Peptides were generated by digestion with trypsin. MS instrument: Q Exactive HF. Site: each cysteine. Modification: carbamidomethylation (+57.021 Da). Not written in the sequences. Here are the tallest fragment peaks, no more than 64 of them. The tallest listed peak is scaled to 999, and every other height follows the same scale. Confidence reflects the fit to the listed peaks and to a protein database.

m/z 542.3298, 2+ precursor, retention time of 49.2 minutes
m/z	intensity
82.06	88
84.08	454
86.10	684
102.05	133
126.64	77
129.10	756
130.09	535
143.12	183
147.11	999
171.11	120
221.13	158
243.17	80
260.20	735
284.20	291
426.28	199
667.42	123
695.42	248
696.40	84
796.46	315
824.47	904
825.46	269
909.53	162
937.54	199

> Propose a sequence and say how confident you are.
GLVRPTAELK
Match confidence: 99%

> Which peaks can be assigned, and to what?
y1 147.11
b8 824.47
y1-18 129.10
y2 260.20
immonium L/I 86.10
y1-17 130.09
immonium K-17 84.08
y7-18 796.46
b7 695.42
b4 426.28
b9 937.54
a2 143.12
immonium E 102.05
a7 667.42
b2 171.11
y2-17 243.17

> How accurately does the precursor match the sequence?
m/z calculated: 542.3297. Resulting error: +0.2 ppm.

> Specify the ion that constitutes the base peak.
The ion y1 accounts for m/z 147.11: the last residue (K), charge 1+.